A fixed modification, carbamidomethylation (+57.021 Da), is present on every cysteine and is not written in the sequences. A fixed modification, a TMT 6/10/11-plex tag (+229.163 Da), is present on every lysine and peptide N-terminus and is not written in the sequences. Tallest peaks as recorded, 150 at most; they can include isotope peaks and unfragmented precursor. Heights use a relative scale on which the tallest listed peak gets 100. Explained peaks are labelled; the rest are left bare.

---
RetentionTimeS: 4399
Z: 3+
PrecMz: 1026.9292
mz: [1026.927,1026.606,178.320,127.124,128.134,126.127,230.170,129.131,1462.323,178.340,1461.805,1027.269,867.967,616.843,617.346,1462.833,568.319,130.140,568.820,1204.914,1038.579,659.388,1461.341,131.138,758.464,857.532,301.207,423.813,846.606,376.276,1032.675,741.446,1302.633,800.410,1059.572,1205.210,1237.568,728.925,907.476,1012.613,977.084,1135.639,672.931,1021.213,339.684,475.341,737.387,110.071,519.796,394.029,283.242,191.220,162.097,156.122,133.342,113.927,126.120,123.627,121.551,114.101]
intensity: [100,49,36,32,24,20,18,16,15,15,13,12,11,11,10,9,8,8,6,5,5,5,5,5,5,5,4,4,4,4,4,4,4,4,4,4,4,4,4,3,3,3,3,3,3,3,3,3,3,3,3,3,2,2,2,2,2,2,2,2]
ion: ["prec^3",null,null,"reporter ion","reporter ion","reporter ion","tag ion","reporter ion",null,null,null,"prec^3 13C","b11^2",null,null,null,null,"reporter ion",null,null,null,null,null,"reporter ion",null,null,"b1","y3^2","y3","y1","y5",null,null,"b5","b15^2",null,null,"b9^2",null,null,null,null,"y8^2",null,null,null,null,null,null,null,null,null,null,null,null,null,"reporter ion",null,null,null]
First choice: AQGWQGLKEYDQALADLKK (90%)
PTMs: only the fixed ones
Bonds covered: 8 of 18
Protein: Peptidyl-prolyl cis-trans isomerase D (PPID, Q08752)
Protein positions: 314-332
Species: Homo sapiens
Observed mass: 3077.766 Da

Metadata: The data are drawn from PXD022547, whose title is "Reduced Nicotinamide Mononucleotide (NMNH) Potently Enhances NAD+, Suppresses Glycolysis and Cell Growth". Sample: Homo sapiens. Experimental condition: material: cultured cells. The enzyme used for digestion was trypsin. Instrument: Orbitrap Fusion Lumos; fragmentation: HCD.